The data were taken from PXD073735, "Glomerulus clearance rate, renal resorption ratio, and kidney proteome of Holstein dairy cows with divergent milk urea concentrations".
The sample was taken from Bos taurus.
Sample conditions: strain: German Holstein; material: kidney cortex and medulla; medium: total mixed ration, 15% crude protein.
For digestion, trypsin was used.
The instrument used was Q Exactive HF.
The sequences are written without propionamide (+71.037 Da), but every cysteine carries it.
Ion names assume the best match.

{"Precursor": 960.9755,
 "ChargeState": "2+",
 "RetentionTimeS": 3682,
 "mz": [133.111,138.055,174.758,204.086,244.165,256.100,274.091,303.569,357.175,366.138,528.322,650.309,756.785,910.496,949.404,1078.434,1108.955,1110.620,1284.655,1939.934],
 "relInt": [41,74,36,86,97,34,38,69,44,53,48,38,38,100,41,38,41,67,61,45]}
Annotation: 244.165 is y2 +PK | 528.322 is y5 +ANV | 910.496 is y9 | 1110.620 is y11 +SL | 1284.655 is y12 +C | 357.175 is b4-H2O
Peptide call: SSVTFDCSLGPEVANVPK
Probability correct: 90%
Not ruled out: nothing close
Mass error: +3.4 ppm | Intensity explained: 38% | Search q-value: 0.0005